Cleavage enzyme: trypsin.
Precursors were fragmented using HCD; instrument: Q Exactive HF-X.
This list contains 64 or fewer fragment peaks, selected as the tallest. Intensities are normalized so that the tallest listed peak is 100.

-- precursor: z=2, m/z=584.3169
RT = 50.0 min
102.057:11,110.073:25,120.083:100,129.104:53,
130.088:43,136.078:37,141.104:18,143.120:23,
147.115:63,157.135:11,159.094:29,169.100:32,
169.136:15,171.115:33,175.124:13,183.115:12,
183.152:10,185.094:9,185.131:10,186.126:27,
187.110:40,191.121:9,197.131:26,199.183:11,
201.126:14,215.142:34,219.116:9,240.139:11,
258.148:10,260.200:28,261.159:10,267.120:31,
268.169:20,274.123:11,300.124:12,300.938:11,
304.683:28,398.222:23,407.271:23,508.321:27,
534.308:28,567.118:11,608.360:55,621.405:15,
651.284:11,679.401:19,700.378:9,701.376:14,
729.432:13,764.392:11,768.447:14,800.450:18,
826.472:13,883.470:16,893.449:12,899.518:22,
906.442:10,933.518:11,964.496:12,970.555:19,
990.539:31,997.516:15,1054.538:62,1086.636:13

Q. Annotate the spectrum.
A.
y1 +K: 147.12
y2 +L: 260.20
y3 +F: 407.27
y4 +T: 508.32
y5 +L: 621.41
y6 +M(ox): 768.45
y7 +D: 883.47
y8 +N: 997.52
y9 +G: 1054.54
b2 +IG: 171.12
y1-H2O: 129.10
y1-NH3: 130.09
y8-CH4SO: 933.52
y9-CH4SO: 990.54
a2: 143.12
Imm-F: 120.08

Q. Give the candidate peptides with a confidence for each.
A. IGNDM(ox)LTFLK
Conf.: high, 99%

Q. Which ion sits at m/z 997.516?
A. The ion y8 gives the peak at m/z 997.516; it corresponds to the last 8 residues (NDMLTFLK), charge 1+.

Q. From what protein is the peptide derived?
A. Peptide deformylase (defB, A0A1D2K9P2, Brochothrix thermosphacta), residues 33 to 42.

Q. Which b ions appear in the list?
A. b2.